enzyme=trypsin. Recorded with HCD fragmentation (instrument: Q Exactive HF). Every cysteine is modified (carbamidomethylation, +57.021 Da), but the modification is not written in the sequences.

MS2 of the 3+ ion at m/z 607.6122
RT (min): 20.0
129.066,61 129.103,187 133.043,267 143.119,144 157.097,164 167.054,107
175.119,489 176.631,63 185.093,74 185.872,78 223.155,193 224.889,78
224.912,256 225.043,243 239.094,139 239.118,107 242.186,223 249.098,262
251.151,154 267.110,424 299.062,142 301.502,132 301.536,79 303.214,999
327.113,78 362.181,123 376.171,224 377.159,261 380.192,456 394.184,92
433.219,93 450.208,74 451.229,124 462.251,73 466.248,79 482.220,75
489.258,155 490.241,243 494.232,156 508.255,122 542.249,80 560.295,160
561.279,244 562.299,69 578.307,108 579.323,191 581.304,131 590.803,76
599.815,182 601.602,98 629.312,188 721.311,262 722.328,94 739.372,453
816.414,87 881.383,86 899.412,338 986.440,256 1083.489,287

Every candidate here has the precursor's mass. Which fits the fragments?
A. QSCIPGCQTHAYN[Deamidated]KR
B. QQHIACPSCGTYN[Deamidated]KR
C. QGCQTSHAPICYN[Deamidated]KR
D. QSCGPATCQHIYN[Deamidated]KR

B

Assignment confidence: 0.99
Ions assigned: 133.04 (Imm-C(cam)); 157.10 (internal PS-CO); 175.12 (y1); 185.09 (internal PS); 223.16 (internal HI-CO); 239.12 (b2-H2O); 251.15 (internal HI); 303.21 (y2); 376.17 (b3-H2O); 377.16 (b3-NH3); 394.18 (b3); 450.21 (y7^2); 482.22 (internal HIAC); 489.26 (b4-H2O); 490.24 (b4-NH3); 542.25 (y9^2); 560.30 (b5-H2O); 561.28 (b5-NH3); 578.31 (b5); 581.30 (y4); 601.60 (precursor-H2O^3); 721.31 (b6-NH3); 739.37 (y6); 881.38 (y7-H2O); 899.41 (y7); 986.44 (y8); 1083.49 (y9)